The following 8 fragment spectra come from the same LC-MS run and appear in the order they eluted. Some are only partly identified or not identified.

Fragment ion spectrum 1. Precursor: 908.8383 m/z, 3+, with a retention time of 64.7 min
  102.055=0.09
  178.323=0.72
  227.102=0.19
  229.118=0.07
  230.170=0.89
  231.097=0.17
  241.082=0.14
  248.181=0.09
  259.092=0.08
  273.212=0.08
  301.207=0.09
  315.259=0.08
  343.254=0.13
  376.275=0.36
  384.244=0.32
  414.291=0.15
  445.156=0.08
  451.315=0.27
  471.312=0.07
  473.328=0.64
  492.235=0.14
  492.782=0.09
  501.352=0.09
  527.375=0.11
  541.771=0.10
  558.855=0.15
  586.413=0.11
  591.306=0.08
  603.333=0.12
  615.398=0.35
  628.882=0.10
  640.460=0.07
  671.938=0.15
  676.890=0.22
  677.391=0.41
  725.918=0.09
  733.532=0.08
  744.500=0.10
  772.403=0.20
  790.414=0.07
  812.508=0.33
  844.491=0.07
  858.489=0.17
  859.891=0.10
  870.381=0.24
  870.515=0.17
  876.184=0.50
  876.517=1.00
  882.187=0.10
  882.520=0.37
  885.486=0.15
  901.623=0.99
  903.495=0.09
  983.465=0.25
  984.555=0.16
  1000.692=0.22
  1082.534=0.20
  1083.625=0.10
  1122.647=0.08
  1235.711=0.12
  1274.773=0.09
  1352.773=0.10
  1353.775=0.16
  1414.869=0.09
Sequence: (tmt)-AT(ph)STAELVVQGEEVVPAK(tmt)K(tmt) via the M+1 peak
Probability correct: 40%
Other candidates: (tmt)-ATS(ph)TAELVVQGEEVVPAK(tmt)K(tmt) via the M+1 peak - 25%; (tmt)-AT(ph)STAELVVQ(deam)GEEVVPAK(tmt)K(tmt) - 15%; (tmt)-ATST(ph)AELVVQGEEVVPAK(tmt)K(tmt) via the M+1 peak - 15%
Matched peaks for the leading candidate:
102.055	immonium E
230.170	whole tag
273.212	a1
301.207	b1
376.275	y1
384.244	b2-H3PO4
451.315	y4++
733.532	y2
772.403	b6-H3PO4
870.381	b6
885.486	b7-H3PO4
901.623	y4
983.465	b7
984.555	b8-H3PO4
1000.692	y5
1082.534	b8
1083.625	b9-H3PO4
1414.869	y9

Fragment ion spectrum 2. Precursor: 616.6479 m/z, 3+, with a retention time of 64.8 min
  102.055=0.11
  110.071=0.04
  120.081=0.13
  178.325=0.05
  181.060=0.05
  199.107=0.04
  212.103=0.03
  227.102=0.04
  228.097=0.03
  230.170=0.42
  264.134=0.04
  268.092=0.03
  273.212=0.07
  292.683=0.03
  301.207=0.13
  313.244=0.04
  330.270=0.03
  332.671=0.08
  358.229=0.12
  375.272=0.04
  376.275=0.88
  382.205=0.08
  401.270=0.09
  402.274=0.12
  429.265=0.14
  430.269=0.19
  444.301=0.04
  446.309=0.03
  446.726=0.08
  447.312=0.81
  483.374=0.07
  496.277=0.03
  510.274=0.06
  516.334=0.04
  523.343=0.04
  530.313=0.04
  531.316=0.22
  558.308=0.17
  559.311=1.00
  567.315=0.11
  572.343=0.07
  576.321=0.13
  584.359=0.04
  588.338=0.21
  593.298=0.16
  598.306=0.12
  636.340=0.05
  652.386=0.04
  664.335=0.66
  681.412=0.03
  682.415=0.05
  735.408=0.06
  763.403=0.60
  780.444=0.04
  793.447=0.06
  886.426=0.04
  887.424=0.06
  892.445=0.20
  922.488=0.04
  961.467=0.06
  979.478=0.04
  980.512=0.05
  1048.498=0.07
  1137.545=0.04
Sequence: (tmt)-LTC(mmts)AVESSALC(mmts)AK(tmt) via the M+2 peak
Probability correct: 99%
Other candidates: nothing close
Matched peaks:
102.055	immonium E
230.170	whole tag
376.275	y1
382.205	y5-NH3++
444.301	b2
447.312	y2
593.298	b3
636.340	a4
664.335	b4
735.408	a5
763.403	b5
892.445	b6
961.467	b7-H2O
979.478	b7
1048.498	b8-H2O
1137.545	b9

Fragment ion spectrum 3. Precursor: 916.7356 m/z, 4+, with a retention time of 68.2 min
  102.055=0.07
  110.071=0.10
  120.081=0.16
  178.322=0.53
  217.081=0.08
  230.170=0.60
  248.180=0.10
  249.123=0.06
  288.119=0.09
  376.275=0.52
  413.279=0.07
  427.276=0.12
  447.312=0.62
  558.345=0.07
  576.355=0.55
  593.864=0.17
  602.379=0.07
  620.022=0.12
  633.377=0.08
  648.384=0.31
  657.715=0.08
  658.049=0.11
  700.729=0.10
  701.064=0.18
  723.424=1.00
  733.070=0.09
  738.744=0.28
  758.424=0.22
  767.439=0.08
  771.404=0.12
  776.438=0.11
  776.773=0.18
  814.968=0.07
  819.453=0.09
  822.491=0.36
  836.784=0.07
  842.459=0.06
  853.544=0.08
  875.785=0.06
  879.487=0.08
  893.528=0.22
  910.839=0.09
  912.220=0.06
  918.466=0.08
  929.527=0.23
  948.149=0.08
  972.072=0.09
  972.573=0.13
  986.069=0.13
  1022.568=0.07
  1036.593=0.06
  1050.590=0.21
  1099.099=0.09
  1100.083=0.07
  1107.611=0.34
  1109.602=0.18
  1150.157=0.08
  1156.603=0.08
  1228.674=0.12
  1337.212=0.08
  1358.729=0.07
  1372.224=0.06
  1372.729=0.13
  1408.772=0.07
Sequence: (tmt)-ARVPTVPPRPGSSLS(ph)GSIENLESEAVFEAK(tmt) via the M+1 peak
Probability correct: 35%
Other candidates: (tmt)-ARVPTVPPRPGSSLSGS(ph)IENLESEAVFEAK(tmt) via the M+1 peak - 25%; (tmt)-ARVPTVPPRPGSS(ph)LSGSIENLESEAVFEAK(tmt) via the M+1 peak - 15%; (tmt)-ARVPTVPPRPGS(ph)SLSGSIENLESEAVFEAK(tmt) via the M+1 peak - 15%
The site of the modification is ambiguous.
Matched peaks for the leading candidate:
102.055	immonium E
120.081	immonium F
217.081	internal-ES
230.170	whole tag
288.119	internal-SEA
376.275	y1
427.276	b6++
447.312	y2
558.345	y3-H2O
576.355	y3
593.864	b9-NH3++
602.379	b9++
648.384	internal-PTVPPR
723.424	y4
771.404	b20+++
822.491	y5
853.544	b6
893.528	y6
912.220	precursor-NH3++++
929.527	b17-H3PO4++
986.069	b18-H3PO4++
1022.568	y7
1050.590	b19-H3PO4++
1107.611	b20-H3PO4++
1109.602	y8
1156.603	b20++
1228.674	b22-H3PO4++
1372.224	b25-H3PO4++
1372.729	b25-H3PO4++ iso1

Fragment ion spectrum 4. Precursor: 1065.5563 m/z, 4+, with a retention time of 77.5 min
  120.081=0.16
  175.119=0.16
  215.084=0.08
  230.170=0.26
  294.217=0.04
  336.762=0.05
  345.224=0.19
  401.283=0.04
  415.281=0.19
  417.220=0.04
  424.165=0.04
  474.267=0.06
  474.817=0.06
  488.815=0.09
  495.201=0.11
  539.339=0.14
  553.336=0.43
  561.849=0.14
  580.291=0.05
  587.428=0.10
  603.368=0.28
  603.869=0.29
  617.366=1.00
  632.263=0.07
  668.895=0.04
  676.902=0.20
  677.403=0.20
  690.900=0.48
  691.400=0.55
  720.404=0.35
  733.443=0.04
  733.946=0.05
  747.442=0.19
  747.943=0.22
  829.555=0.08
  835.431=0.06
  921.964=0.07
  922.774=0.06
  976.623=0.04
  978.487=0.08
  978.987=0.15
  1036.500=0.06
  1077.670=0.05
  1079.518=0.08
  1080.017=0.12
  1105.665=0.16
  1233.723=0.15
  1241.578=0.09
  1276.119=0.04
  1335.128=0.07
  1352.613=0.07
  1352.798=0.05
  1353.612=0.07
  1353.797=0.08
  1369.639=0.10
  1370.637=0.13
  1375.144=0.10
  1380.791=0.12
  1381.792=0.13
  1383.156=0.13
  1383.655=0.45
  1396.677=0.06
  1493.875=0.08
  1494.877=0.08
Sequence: (tmt)-K(tmt)EIFELMQT(ph)DLEMVTEDLAQK(tmt)VNRPY(ph)LR via the M+2 peak
Probability correct: 30%
Other candidates: (tmt)-K(tmt)EIFELMQTDLEMVT(ph)EDLAQK(tmt)VNRPY(ph)LR via the M+2 peak - 15%; (tmt)-K(tmt)EIFELMQT(ph)DLEMVT(ph)EDLAQK(tmt)VNRPYLR via the M+2 peak - 10%
The site of the modification is ambiguous.
Matched peaks for the leading candidate:
120.081	immonium F
175.119	y1
230.170	whole tag
294.217	b1++
415.281	b3++
488.815	b4++
553.336	b5++
587.428	b1
829.555	b3
976.623	b4
1077.670	a5
1105.665	b5

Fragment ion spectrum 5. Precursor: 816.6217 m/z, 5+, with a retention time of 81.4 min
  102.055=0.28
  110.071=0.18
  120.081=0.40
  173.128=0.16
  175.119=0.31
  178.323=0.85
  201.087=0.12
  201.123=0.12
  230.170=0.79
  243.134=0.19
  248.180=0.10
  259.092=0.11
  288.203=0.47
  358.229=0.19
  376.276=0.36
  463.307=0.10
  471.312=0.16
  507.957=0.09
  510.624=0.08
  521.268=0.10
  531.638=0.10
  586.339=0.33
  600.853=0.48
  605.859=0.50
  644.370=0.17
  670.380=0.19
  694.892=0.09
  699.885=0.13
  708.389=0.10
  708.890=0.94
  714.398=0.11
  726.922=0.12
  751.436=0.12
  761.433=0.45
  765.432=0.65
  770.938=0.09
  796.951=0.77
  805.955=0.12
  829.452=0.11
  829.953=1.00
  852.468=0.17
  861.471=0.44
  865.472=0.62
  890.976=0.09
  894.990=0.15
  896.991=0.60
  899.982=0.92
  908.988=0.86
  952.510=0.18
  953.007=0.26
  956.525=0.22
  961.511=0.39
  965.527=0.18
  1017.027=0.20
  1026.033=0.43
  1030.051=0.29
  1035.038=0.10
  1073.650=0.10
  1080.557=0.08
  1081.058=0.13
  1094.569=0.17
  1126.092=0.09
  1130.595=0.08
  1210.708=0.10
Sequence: (tmt)-QIDQEK(tmt)SELQASLEEAEAS(ph)LEHEEGK(tmt)ILR via the M+2 peak
Probability correct: 98%
Other candidates: nothing close
Matched peaks:
102.055	immonium E
110.071	immonium H
173.128	internal-SL-CO
175.119	y1
201.087	internal-EA
201.123	internal-SL
230.170	whole tag
243.134	internal-EL
259.092	internal-EE
288.203	y2
358.229	b1
471.312	b2
586.339	b3
600.853	b6++
605.859	y8++
644.370	b7++
670.380	y9++
699.885	b8-H2O++
708.890	b8++
714.398	b4
726.922	y10++
761.433	y11-H3PO4++
765.432	b9++
796.951	y12-H3PO4++
861.471	y13-H3PO4++
896.991	y14-H3PO4++
899.982	b12-NH3++
956.525	b13-NH3++
961.511	y15-H3PO4++
1026.033	y16-H3PO4++
1073.650	y7
1126.092	y18-H3PO4++
1210.708	y8

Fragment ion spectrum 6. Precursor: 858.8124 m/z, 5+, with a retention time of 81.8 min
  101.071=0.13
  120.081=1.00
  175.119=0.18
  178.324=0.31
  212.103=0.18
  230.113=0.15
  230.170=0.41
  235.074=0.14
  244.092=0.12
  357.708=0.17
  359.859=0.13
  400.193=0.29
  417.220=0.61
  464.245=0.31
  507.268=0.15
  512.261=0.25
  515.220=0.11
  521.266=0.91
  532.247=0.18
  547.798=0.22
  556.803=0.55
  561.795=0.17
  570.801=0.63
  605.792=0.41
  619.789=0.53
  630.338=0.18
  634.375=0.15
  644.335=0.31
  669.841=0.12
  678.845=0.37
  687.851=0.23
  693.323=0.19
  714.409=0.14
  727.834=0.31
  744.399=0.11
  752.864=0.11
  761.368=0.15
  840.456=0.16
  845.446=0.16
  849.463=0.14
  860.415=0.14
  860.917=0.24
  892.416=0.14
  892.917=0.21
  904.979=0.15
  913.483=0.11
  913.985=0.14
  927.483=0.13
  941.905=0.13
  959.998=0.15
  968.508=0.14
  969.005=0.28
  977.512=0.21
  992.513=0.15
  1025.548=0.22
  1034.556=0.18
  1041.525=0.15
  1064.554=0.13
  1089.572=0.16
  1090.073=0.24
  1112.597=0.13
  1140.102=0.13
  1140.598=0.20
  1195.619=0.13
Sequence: (tmt)-RAGAEGSS(ph)NVFSMFDQTQIQEFK(tmt)EAFTVIDQNR via the M+1 peak
Probability correct: 30%
Other candidates: (tmt)-RAGAEGS(ph)SNVFSMFDQTQIQEFK(tmt)EAFTVIDQNR via the M+1 peak - 25%; (tmt)-RAGAEGS(ph)SNVFSMFDQ(deam)TQIQEFK(tmt)EAFTVIDQNR - 15%; (tmt)-RAGAEGS(ph)SNVFSMFDQTQ(deam)IQEFK(tmt)EAFTVIDQNR - 10%
Matched peaks for the leading candidate:
101.071	immonium Q
120.081	immonium F
175.119	y1
212.103	internal-QT-H2O
230.113	internal-QT
230.170	whole tag
244.092	internal-DQ
357.708	b5++
400.193	y3-NH3
417.220	y3
464.245	b8-H3PO4++
515.220	y4-NH3
521.266	b9-H3PO4++
532.247	y4
570.801	b10-H3PO4++
619.789	b10++
634.375	internal-EFK(tmt)
644.335	b11-H3PO4++
687.851	b12-H3PO4++
693.323	b11++
714.409	b5
727.834	b12-H2O++
744.399	y6
840.456	b7-H2O
845.446	y7
904.979	y13-NH3++
913.483	y13++
913.985	y13++ iso1
927.483	b8-H3PO4
968.508	y14-H2O++
969.005	y14-NH3++
977.512	y14++
992.513	y8
1025.548	y15-NH3++
1041.525	b9-H3PO4
1089.572	y16-NH3++
1090.073	y16-NH3++ iso1
1140.102	y17-NH3++
1140.598	b10-H3PO4

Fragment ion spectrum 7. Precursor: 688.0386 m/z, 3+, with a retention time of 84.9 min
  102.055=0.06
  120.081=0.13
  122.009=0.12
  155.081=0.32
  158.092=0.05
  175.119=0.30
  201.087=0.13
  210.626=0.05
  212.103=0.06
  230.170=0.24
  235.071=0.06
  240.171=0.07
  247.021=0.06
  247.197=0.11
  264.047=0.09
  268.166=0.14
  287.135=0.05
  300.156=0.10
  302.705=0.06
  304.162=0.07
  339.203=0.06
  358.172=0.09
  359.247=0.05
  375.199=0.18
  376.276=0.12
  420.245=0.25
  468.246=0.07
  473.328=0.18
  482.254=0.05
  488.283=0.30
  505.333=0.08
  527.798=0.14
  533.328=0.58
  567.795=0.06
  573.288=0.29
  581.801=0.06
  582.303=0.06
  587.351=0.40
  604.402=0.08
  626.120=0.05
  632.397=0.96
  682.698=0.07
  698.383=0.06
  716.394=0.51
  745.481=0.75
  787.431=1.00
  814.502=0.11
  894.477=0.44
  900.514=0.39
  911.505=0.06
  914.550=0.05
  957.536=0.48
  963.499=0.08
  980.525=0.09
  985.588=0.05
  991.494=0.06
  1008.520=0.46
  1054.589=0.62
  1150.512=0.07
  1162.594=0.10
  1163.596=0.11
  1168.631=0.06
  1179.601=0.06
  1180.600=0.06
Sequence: (tmt)-W(kyn)LVLC(mmts)NPGLAEVIAER
Probability correct: 90%
Other candidates: nothing close
Matched peaks:
102.055	immonium E
155.081	internal-PG
158.092	y1-NH3
175.119	y1
201.087	internal-AE
212.103	internal-NP
230.170	whole tag
264.047	internal-C(mmts)N
268.166	internal-PGL
287.135	y2-NH3
300.156	internal-AEV
304.162	y2
339.203	internal-PGLA
358.172	y3-NH3
375.199	y3
420.245	b1
468.246	internal-PGLAE
488.283	y4
505.333	a2
527.798	y10++
533.328	b2
587.351	y5
604.402	a3
632.397	b3
698.383	y6-H2O
716.394	y6
745.481	b4
787.431	y7
894.477	b5
900.514	y8
957.536	y9
980.525	a6
991.494	b6-NH3
1008.520	b6
1054.589	y10
1162.594	b8
1163.596	b8 iso1
1168.631	y11

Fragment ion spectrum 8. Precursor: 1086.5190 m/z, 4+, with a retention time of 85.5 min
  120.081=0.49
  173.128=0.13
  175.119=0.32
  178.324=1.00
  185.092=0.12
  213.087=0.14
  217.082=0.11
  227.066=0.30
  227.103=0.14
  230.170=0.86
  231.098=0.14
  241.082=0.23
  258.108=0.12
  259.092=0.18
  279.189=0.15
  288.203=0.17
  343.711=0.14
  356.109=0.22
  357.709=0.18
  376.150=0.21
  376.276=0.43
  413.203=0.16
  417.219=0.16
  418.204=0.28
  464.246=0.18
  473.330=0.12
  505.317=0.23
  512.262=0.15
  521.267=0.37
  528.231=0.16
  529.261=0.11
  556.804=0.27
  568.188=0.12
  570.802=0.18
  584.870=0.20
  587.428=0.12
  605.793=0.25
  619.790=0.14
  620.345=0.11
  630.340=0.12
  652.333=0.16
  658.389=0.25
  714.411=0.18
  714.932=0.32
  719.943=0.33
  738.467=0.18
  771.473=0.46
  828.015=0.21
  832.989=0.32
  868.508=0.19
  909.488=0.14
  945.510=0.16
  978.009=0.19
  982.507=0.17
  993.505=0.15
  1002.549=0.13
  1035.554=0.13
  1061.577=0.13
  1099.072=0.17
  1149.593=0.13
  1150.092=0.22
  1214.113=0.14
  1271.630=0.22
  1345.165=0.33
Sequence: (tmt)-SDEETEQVEEEAQEEEVQEEAPEPEEK(tmt)PRPK(tmt) via the M+2 peak
Probability correct: 30%
Other candidates: (tmt)-SDEETEQ(deam)VEEEAQEEEVQEEAPEPEEK(tmt)PRPK(tmt) via the M+1 peak - 15%; (tmt)-SDEETEQVEEEAQ(deam)EEEVQEEAPEPEEK(tmt)PRPK(tmt) via the M+1 peak - 15%
The extra dalton could be deamidation or an isotope peak.
Matched peaks for the leading candidate:
230.170	whole tag
376.276	y1
473.330	y2
719.943	y8++
832.989	y10++
868.508	y11++
1061.577	y14++

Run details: Origin (species): Mus musculus. Sample details: strain: C57BL/6J; material: quadriceps muscle; extract: TiO2 phosphopeptide enrichment (acetyl-lysine flow-through); sex: female; mixed groups: young, aged, aged + Corylin, pooled reference. The protease used was trypsin. Which instrument? Orbitrap Fusion Lumos.